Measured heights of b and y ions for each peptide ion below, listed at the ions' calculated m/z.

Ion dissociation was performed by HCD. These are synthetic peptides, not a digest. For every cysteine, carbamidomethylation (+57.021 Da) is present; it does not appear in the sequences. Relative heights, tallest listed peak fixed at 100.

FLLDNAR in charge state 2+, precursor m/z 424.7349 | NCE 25
175.119 : 1 <y1>
246.156 : 1 <y2>
261.160 : 25 <b2>
294.659 : 2 <y5 2+>
351.201 : 2 <y6 2+>
360.199 : 11 <y3>
374.244 : 1 <b3>
475.226 : 22 <y4>
489.271 : 1 <b4>
588.310 : 100 <y5>
603.314 : 1 <b5>
674.351 : 1 <b6>
701.394 : 12 <y6>

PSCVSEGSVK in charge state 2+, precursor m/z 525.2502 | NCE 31
147.113 : 22 <y1>
185.092 : 38 <b2>
246.181 : 4 <y2>
345.123 : 22 <b3>
390.235 : 15 <y4>
433.208 : 8 <y8 2+>
444.191 : 11 <b4>
476.724 : 3 <y9 2+>
519.277 : 12 <y5>
531.223 : 3 <b5>
606.309 : 55 <y6>
660.266 : 2 <b6>
705.378 : 36 <y7>
804.319 : 4 <b8>
865.408 : 69 <y8>
952.440 : 100 <y9>

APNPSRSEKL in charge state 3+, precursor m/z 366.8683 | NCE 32
132.102 : 28 <y1>
169.097 : 12 <b2>
260.197 : 14 <y2>
360.206 : 2 <y6 2+>
408.732 : 100 <y7 2+>
465.754 : 19 <y8 2+>
476.271 : 2 <y4>
514.280 : 5 <y9 2+>
632.373 : 5 <y5>
719.405 : 28 <y6>
816.457 : 91 <y7>
930.500 : 19 <y8>

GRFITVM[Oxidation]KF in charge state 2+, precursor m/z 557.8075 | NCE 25
166.086 : 22 <y1>
214.130 : 4 <b2>
294.181 : 38 <y2>
337.703 : 2 <b6 2+>
361.198 : 1 <b3>
411.221 : 9 <b7 2+>
441.217 : 16 <y3>
474.282 : 14 <b4>
475.268 : 17 <b8 2+>
540.285 : 10 <y4>
575.330 : 15 <b5>
641.333 : 6 <y5>
674.398 : 58 <b6>
821.434 : 100 <b7>
901.485 : 3 <y7>
949.529 : 5 <b8>

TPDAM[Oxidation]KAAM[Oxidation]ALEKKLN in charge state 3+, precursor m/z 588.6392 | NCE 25
133.061 : 77 <y1>
199.108 : 31 <b2>
246.145 : 15 <y2>
314.135 : 21 <b3>
374.240 : 9 <y3>
385.172 : 10 <b4>
401.692 : 9 <b8 2+>
408.253 : 7 <y7 2+>
475.210 : 16 <b9 2+>
481.771 : 6 <y8 2+>
502.335 : 12 <y4>
510.728 : 17 <b10 2+>
616.855 : 20 <y11 2+>
631.377 : 29 <y5>
631.791 : 11 <b12 2+>
690.373 : 28 <y12 2+>
725.891 : 34 <y13 2+>
744.461 : 12 <y6>
759.886 : 13 <b14 2+>
783.405 : 100 <y14 2+>
802.376 : 8 <b8>
815.499 : 14 <y7>
816.428 : 33 <b15 2+>
831.931 : 18 <y15 2+>

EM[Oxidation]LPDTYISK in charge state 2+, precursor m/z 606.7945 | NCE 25
147.113 : 2 <y1>
234.145 : 11 <y2>
277.085 : 22 <b2>
347.229 : 5 <y3>
390.169 : 9 <b3>
412.213 : 28 <y7 2+>
468.755 : 11 <y8 2+>
510.292 : 5 <y4>
542.273 : 1 <y9 2+>
602.249 : 1 <b5>
611.340 : 6 <y5>
726.367 : 6 <y6>
823.420 : 100 <y7>
866.360 : 1 <b7>
936.504 : 22 <y8>
979.444 : 1 <b8>
1066.476 : 1 <b9>